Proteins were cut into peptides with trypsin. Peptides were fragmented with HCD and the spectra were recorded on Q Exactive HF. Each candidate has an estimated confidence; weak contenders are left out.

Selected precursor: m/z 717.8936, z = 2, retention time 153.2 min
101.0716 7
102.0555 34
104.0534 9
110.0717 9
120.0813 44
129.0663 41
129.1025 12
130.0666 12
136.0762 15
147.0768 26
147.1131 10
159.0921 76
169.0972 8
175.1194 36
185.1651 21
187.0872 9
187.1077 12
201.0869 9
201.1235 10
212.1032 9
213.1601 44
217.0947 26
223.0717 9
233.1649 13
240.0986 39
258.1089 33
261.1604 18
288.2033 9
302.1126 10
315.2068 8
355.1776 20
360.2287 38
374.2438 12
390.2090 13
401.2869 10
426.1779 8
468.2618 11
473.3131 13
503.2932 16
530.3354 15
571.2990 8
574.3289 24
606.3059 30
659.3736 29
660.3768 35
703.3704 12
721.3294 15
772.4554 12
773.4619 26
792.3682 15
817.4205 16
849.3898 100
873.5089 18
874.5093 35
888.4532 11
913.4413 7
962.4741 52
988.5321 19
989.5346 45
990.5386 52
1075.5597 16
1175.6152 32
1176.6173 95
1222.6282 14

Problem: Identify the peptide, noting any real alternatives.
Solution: VLFLLGADGGCITR
Conf.: high

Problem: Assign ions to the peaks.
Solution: 120.0813 (imm. F); 175.1194 (y1); 185.1651 (a2); 213.1601 (b2); 360.2287 (b3); 374.2438 (int(LFL)); 473.3131 (b4); 606.3059 (y6); 721.3294 (y7); 792.3682 (y8); 849.3898 (y9); 962.4741 (y10); 1075.5597 (y11); 1222.6282 (y12)

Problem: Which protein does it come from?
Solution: NADH-ubiquinone oxidoreductase 75 kDa subunit, mitochondrial (NDUFS1, P28331), residues 544 to 557.

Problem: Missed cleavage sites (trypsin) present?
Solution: There are none.

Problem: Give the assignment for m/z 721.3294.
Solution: The ion y7 gives the peak at m/z 721.3294; it corresponds to the last 7 residues (DGGCITR), charge 1+.

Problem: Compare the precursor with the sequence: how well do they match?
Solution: The theoretical m/z is 717.8923, which gives an error of +1.8 ppm.